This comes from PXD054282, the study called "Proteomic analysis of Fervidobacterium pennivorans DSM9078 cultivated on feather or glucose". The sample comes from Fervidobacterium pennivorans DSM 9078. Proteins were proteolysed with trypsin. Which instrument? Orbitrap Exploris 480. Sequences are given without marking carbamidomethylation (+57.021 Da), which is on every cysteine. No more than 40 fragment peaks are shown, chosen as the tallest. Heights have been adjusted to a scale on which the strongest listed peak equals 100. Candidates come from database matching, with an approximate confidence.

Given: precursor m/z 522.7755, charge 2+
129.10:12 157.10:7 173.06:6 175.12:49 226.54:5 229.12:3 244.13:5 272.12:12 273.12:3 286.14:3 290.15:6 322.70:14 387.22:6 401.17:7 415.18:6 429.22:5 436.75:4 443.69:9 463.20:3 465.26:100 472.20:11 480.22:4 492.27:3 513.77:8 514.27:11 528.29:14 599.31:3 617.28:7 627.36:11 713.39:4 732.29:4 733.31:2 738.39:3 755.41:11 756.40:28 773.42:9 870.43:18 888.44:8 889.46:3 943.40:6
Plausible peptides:
  DGVEVVRDR, almost certain
PTMs: none | Formula: C42H73N15O16 | Calculated monoisotopic mass: 1043.5360 Da | Precursor mass error: +0.5 ppm | Share of listed intensity explained: 82% | Cleavages seen: 7 of 8 | Protein match: Fibronectin type-III domain-containing protein (Ferpe_1845, H9UEF3) | Residues: 156-164 | Organism: Fervidobacterium pennivorans | Neutral mass: 1043.536 Da | Residues the ladder does not order: none
Identified fragments:
129.10 12 internal-GV-CO
157.10 7 internal-GV
173.06 6 b2
175.12 49 y1
226.54 5 n/a
229.12 3 internal-VE
244.13 5 a3
272.12 12 b3
273.12 3 y2-NH3
286.14 3 internal-GVE
290.15 6 y2
322.70 14 y5++
387.22 6 y6++
401.17 7 b4
415.18 6 n/a
429.22 5 y3-NH3
436.75 4 y7++
443.69 9 n/a
463.20 3 n/a
465.26 100 y8++
472.20 11 n/a
480.22 4 n/a
492.27 3 n/a
513.77 8 precursor-H2O++
514.27 11 precursor-NH3++
528.29 14 y4-NH3
599.31 3 b6
617.28 7 n/a
627.36 11 y5-NH3
713.39 4 n/a
732.29 4 n/a
733.31 2 n/a
738.39 3 n/a
755.41 11 b7
756.40 28 y6-NH3
773.42 9 y6
870.43 18 b8
888.44 8 n/a
889.46 3 n/a
943.40 6 n/a